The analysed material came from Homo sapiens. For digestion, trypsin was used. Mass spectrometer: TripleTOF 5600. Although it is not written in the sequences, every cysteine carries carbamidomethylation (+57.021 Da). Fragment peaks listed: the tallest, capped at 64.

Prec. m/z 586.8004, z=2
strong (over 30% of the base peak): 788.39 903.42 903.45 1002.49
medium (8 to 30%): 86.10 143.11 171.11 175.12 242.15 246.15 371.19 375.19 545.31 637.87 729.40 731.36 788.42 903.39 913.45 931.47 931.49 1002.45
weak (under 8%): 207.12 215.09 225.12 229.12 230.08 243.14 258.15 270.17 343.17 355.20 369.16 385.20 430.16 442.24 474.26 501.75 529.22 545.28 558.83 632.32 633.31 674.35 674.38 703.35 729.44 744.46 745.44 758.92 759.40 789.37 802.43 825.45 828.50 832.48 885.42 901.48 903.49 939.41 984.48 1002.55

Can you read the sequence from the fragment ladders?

A precursor at m/z 586.8004 with charge 2+ means a neutral mass of 1171.586 Da.

With water plus a proton (19.018) as the starting point, the y ladder from the C-terminus reads:
y1 175.12: +156.10 = R
y2 246.15: +71.03 = A
y3 375.19: +129.04 = E
y4 474.26: +99.07 = V
y5 545.31: +71.05 = A
y6 674.35: +129.04 = E
y7 731.36: +57.01 = G
y8 788.39: +57.03 = G
y9 903.42: +115.03 = D
y10 1002.49: +99.07 = V
Taking the last y ion from MH+ leaves 170.10 = a gap consistent with A + V, or G + L/I

Series: b; read from: N-terminus; start: a proton (1.007):
b2 171.11: +170.10 = a gap consistent with A + V, or G + L/I
b3 270.17: +99.06 = V
b4 385.20: +115.03 = D

Partial sequence: [gap 170.10]VDGGEAVEAR.

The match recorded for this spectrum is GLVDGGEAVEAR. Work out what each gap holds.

The gap of 170.10 is GL, calculated 170.106.
The peptide's calculated mass is 1171.583 Da.

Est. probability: 0.99
Fragment assignments:
- imm. L/I, 86.10
- a2, 143.11
- b2, 171.11
- y1, 175.12
- y2, 246.15
- b3, 270.17
- AVEA internal, 371.19
- y3, 375.19
- b4, 385.20
- y4, 474.26
- y10^2, 501.75
- y5, 545.31
- y6, 674.35
- y7, 731.36
- y8, 788.39
- y9-18, 885.42
- y9, 903.42
- y10-18, 984.48
- y10, 1002.49